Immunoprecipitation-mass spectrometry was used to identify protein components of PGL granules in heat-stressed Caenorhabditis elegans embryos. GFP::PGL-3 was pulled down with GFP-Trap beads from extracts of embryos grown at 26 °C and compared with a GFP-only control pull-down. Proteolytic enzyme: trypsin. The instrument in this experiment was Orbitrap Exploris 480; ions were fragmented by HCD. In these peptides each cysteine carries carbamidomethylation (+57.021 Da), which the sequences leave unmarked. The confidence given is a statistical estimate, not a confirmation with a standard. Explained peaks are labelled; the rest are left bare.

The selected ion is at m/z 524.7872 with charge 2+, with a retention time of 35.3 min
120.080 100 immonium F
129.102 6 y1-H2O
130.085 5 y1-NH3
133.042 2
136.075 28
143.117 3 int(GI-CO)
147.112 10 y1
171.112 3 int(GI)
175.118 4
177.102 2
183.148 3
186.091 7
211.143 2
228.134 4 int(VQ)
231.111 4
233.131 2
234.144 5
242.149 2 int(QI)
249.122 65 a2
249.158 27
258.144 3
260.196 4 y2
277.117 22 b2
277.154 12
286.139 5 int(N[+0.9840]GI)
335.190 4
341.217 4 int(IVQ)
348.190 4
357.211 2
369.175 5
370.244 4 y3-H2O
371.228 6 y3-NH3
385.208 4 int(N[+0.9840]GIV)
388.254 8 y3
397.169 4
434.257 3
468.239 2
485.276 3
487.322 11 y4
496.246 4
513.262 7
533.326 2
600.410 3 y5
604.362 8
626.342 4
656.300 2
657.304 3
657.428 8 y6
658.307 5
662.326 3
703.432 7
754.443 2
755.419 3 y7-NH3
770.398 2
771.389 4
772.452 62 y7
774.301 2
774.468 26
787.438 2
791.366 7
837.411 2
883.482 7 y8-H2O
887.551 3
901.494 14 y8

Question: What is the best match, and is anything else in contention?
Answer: FEN[+0.9840]GIVQIK, 0.99

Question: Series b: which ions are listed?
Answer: b2.

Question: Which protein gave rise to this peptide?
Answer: Uncharacterized protein (C08F8.3, S6FN37), residues 107 to 115.

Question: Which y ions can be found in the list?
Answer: y1, y2, y3, y4, y5, y6, y7 and y8.